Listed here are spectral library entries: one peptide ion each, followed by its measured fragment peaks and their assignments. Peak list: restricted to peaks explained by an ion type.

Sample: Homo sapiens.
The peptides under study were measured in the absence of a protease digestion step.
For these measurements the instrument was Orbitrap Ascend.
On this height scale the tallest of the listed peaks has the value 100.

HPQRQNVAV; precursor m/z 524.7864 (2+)
(110.071,12.7) (immonium H)
(235.119,5.8) (b2+)
(345.167,1.3) (b3-H2O+)
(624.321,3.9) (PQRQN internal)
(686.395,1.9) (y6+)
(723.391,6.4) (PQRQNV internal)
(744.355,1.0) (b6-NH3+)
(761.380,6.1) (b6+)
(797.432,1.5) (y7-NH3+)
(814.454,8.3) (y7+)
(832.452,9.2) (a7+)
(843.423,1.7) (b7-NH3+)
(860.457,11.3) (b7+)
(894.484,2.3) (y8-NH3+)
(903.490,2.1) (a8+)
(911.507,59.4) (y8+)
(913.476,3.8) (b8-H2O+)
(931.485,16.4) (b8+)
(1048.566,100.0) (parent+)
Confidence in the match: 99%

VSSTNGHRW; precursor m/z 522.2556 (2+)
(110.071,3.1) (immonium H)
(159.092,4.1) (immonium W)
(159.113,9.5) (a2+)
(187.108,10.0) (b2+)
(256.130,4.1) (b3-H2O+)
(361.199,6.6) (y2+)
(463.715,2.9) (y8-H2O++)
(498.258,7.0) (y3+)
(555.278,18.6) (y4+)
(652.294,3.6) (y5-NH3+)
(669.323,25.9) (y5+)
(752.360,4.8) (y6-H2O+)
(753.351,3.1) (y6-NH3+)
(770.370,29.9) (y6+)
(839.390,13.4) (y7-H2O+)
(839.411,3.2) (b8+)
(840.377,3.9) (y7-NH3+)
(857.404,85.3) (y7+)
(926.424,5.1) (y8-H2O+)
(927.414,13.2) (y8-NH3+)
(944.434,100.0) (y8+)
Confidence in the match: 99%

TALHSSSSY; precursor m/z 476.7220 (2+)
(110.071,18.3) (immonium H)
(136.076,100.0) (immonium Y)
(145.097,25.7) (a2+)
(173.092,9.2) (b2+)
(182.081,80.6) (y1+)
(251.103,9.0) (y2-H2O+)
(269.113,32.1) (y2+)
(395.240,10.3) (a4+)
(423.235,25.1) (b4+)
(510.268,26.9) (b5+)
(579.291,14.2) (b6-H2O+)
(597.299,16.3) (b6+)
(666.320,36.2) (b7-H2O+)
(684.335,13.0) (b7+)
(753.354,54.7) (b8-H2O+)
(771.364,25.9) (b8+)
(780.355,12.9) (y7+)
Confidence in the match: 99%

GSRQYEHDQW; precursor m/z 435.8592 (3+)
(110.071,37.6) (immonium H)
(136.076,46.5) (immonium Y)
(159.092,50.0) (immonium W)
(205.098,12.8) (y1+)
(429.221,9.0) (b4+)
(429.698,10.8) (b7++)
(592.285,18.5) (b5+)
(693.330,15.2) (a6+)
(721.330,48.4) (b6+)
(830.390,31.8) (a7+)
(858.388,10.4) (b7+)
(973.412,100.0) (b8+)
(1101.472,34.1) (b9+)
Confidence in the match: 99%

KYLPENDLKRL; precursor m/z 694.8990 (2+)
(136.076,2.7) (immonium Y)
(274.155,1.2) (b2-H2O+)
(292.167,1.5) (b2+)
(377.255,1.4) (a3+)
(387.239,3.6) (b3-H2O+)
(388.223,1.2) (b3-NH3+)
(405.250,6.2) (b3+)
(416.299,1.3) (y3+)
(529.382,3.4) (y4+)
(630.850,2.6) (y10++)
(685.892,1.6) (parent-H2O++)
(686.387,4.1) (parent-NH3++)
(758.450,1.8) (y6+)
(860.414,1.9) (b7+)
(887.494,1.9) (y7+)
(967.513,1.9) (y8-NH3+)
(984.548,60.1) (y8+)
(1097.631,23.1) (y9+)
(1260.693,10.0) (y10+)
(1388.790,100.0) (parent+)
Confidence in the match: 99%